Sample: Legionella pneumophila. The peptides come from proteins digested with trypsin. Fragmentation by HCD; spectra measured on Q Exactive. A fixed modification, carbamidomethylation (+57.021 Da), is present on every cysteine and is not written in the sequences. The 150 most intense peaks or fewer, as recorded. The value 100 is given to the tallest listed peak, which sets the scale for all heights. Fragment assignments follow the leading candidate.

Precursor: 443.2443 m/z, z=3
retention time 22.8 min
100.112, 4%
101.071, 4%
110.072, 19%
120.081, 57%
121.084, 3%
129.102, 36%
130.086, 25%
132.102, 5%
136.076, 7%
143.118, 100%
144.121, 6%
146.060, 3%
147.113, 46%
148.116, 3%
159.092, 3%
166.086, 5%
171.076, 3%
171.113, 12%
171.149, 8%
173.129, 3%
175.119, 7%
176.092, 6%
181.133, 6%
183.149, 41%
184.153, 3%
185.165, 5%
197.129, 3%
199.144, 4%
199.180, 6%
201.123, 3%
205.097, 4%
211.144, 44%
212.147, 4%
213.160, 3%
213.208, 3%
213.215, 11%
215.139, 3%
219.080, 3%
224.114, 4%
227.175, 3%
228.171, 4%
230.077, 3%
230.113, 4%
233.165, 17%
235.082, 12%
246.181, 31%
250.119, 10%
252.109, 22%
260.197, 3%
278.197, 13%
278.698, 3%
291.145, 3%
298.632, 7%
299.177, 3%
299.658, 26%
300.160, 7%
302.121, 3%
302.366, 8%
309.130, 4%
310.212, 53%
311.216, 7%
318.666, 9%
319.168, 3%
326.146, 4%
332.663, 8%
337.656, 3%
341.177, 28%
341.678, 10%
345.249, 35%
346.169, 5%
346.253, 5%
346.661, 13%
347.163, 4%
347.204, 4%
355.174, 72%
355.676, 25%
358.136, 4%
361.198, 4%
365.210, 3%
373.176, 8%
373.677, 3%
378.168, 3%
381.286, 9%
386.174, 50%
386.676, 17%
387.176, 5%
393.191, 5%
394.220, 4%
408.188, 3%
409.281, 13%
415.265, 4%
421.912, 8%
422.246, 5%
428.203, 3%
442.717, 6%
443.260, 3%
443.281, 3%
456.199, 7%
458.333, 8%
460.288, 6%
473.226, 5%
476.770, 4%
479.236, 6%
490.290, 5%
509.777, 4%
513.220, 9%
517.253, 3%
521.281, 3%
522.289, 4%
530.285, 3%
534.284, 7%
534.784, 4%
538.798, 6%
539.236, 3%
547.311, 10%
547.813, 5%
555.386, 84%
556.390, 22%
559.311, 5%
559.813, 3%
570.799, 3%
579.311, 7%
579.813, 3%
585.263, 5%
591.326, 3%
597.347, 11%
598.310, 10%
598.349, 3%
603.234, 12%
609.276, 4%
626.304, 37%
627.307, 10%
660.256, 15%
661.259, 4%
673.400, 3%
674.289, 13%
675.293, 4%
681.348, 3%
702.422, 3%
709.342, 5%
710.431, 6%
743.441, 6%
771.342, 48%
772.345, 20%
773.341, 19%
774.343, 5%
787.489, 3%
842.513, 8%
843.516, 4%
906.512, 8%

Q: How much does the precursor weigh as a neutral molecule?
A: 1326.711 Da, i.e. (m/z − 1.00728) × 3.

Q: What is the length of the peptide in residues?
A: 12 residues long.

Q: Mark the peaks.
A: a2 = 143.118 | y5 = 555.386 | imm. F = 120.081 | int. PIV = 310.212 | y1 = 147.113 | b6 = 626.304 | y1-H2O = 129.102 | y3 = 345.249 | y2 = 246.181 | y1-NH3 = 130.086 | y5 13C = 556.390 | imm. H = 110.072 | y5++ = 278.197 | int. PIVV = 409.281 | b2 = 171.113 | a6 = 598.310 | b6 13C = 627.307 | y10-CH4SO++ = 547.311 | y4 = 458.333 | y8 = 906.512 | y8-CH4SO = 842.513 | precursor-CH4SO+++ = 421.912 | int. NHGF = 456.199 | y10++ = 579.311 | int. PIV 13C = 311.216 | a2 13C = 144.121 | b5 = 479.236 | b7-CH4SO = 709.342 | y10-CH4SO++ 13C = 547.813 | y9-CH4SO++ = 490.290 | precursor-CH4SO+++ 13C = 422.246 | y3 13C = 346.253 | y2-H2O = 228.171 | y8-CH4SO 13C = 843.516 | y9++ = 522.289 | int. NHG = 309.130 | b6-NH3 = 609.276 | imm. F 13C = 121.084 | y10-NH3++ = 570.799 | y10++ 13C = 579.813 | y5++ 13C = 278.698 | y6 = 702.422 | b7-H2O++ = 378.168 | y3++ = 173.129 | y1 13C = 148.116

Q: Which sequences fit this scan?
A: GINHGFM(+15.99)PIVVK, 0.99

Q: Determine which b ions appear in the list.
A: b2, b5 and b6.

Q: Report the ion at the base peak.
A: What appears at m/z 143.118 is a2, namely the first 2 residues (GI), charge 1+, minus CO.

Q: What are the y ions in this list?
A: y1, y2, y3, y4, y5, y6, y8, y9 and y10.